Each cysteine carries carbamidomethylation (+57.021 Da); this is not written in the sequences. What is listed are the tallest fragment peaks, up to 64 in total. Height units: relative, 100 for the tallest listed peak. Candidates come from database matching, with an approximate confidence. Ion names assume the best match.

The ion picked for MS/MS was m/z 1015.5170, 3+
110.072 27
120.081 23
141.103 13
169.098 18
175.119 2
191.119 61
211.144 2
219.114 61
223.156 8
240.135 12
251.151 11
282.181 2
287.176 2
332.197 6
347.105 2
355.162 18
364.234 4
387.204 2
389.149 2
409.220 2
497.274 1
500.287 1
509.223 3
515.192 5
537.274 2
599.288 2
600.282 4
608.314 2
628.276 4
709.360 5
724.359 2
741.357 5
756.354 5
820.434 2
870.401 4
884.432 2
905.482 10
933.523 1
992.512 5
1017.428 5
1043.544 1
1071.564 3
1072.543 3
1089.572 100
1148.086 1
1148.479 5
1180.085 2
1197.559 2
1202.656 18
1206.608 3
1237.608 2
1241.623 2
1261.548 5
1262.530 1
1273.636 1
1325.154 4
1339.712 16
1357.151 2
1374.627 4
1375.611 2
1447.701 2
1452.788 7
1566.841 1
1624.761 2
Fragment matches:
H immonium: 110.072
F immonium: 120.081
internal-PA-CO: 141.103
internal-PA: 169.098
y(1): 175.119
a(2): 191.119
internal-LP: 211.144
b(2): 219.114
internal-LH-CO: 223.156
internal-PAA: 240.135
internal-LH: 251.151
internal-LPA: 282.181
b(3): 332.197
internal-PAAD: 355.162
internal-ILH: 364.234
internal-CLL: 387.204
internal-DCL: 389.149
y(3): 409.220
internal-PVTAQ: 497.274
b(5): 500.287
internal-PAADC: 515.192
y(4): 537.274
y(5): 608.314
internal-PAADCL: 628.276
y(6): 709.360
y(8): 905.482
y(9): 992.512
y(18) 2+: 1043.544
y(10)-H2O: 1071.564
b(10): 1072.543
y(10): 1089.572
y(20) 2+: 1180.085
y(11): 1202.656
y(21) 2+: 1237.608
y(12): 1339.712
y(13): 1452.788
Candidates:
#1 AFLPAADCLLEM[Oxidation]MILHLPSPVTAQAYR | tentative
#2 AFLPAADCLLEMM[Oxidation]ILHLPSPVTAQAYR | doubtful
Positional isomers that this scan does not fully resolve.
From protein: Elongation factor 2 (cot-3, Q96X45) | Residues: 327-353 | Taxon: Neurospora crassa | Neutral mass: 3043.529 Da

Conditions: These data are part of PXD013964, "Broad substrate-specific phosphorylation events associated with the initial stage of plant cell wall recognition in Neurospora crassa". Sample species: Neurospora crassa. Recorded for this sample: strain: FGSC 2489; genotype: wild type; medium: Vogel's salts, pre-grown on 2% sucrose; treatment: D-xylose; dose: 2 mM; time: 2 minute. Proteins were subjected to digestion with trypsin. Instrument: Q Exactive.